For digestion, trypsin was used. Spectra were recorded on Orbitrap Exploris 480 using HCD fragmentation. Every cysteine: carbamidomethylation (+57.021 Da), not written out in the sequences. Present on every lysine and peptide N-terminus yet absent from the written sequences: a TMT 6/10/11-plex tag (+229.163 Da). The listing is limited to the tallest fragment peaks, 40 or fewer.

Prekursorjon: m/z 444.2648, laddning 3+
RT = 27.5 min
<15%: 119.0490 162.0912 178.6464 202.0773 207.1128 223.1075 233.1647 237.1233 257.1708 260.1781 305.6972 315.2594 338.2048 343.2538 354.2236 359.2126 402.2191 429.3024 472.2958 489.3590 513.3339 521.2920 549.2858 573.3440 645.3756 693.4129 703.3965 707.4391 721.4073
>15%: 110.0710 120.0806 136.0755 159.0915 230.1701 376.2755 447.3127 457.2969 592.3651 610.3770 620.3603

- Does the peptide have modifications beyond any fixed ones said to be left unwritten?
  No modification to report.

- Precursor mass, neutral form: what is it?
  1329.773 Da, calculated as (m/z − 1.00728) × 3.

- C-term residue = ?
  It is lysine (K).

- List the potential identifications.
  1. LNYTYAK (99%)

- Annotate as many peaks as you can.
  [(136.0755, "imm. Y"), (230.1701, "intact tag"), (315.2594, "a1"), (343.2538, "b1"), (376.2755, "y1"), (429.3024, "a2"), (447.3127, "y2"), (457.2969, "b2"), (592.3651, "a3"), (610.3770, "y3"), (620.3603, "b3"), (693.4129, "y4-H2O"), (703.3965, "b4-H2O"), (721.4073, "b4")]